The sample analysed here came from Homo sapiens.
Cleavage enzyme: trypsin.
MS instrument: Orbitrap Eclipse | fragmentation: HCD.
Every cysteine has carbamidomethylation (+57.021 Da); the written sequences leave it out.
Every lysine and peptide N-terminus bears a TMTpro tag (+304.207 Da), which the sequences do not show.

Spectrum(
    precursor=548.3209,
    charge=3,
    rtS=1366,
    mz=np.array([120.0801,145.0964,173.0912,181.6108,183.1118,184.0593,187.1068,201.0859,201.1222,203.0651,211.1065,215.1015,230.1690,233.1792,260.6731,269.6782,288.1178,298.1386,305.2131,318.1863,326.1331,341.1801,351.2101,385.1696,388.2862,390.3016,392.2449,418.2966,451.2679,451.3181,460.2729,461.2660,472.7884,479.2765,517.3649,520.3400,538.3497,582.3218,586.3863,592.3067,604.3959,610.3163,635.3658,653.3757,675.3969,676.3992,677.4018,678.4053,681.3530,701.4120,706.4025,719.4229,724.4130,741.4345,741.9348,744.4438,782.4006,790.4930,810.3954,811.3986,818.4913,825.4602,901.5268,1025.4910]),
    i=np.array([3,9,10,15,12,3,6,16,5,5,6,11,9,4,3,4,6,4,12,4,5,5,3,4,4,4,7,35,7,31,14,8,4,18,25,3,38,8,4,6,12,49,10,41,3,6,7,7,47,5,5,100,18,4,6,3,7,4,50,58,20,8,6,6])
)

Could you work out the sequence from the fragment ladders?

Converting the precursor at m/z 548.3209 (3+) to neutral mass gives 1641.941 Da.

The y series goes from the C-terminus, and its starting value is water plus a proton (19.018):
y1 451.3181: +432.3003 = K(+304.21)
y2 538.3497: +87.0316 = S
y3 653.3757: +115.0260 = D
y4 724.4130: +71.0373 = A
y5 825.4602: +101.0472 = T
Step from the final y ion to the whole peptide (MH+): 817.49 = a stretch of undetermined residues

b ions in order from the N-terminus, measured from a proton (1.007):
b1 418.2966: +417.2893 = L/I with the terminal +304.21
b2 517.3649: +99.0683 = V
b3 604.3959: +87.0310 = S
b4 719.4229: +115.0270 = D
b5 818.4913: +99.0684 = V

LVSDVTADSK matches; calculated mass 1641.943 Da. Note that the steps do not separate L from I.

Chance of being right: 0.99
Peak labels: 451.3181 (y1 +K) | 538.3497 (y2 +S) | 269.6782 (y2^2) | 653.3757 (y3 +D) | 724.4130 (y4 +A) | 825.4602 (y5 +T) | 418.2966 (b1 +L) | 517.3649 (b2 +V) | 604.3959 (b3 +S) | 719.4229 (b4 +D) | 818.4913 (b5 +V) | 520.3400 (y2-H2O) | 260.6731 (y2-H2O^2) | 635.3658 (y3-H2O) | 318.1863 (y3-H2O^2) | 706.4025 (y4-H2O) | 586.3863 (b3-H2O) | 701.4120 (b4-H2O) | 901.5268 (b6-H2O) | 390.3016 (a1) | 790.4930 (a5) | 145.0964 (internal TA-CO) | 173.0912 (internal TA) | 183.1118 (internal VT-H2O) | 187.1068 (internal VS) | 201.1222 (internal VT) | 203.0651 (internal SD) | 215.1015 (internal DV) | 288.1178 (internal TAD) | 305.2131 (cleaved tag)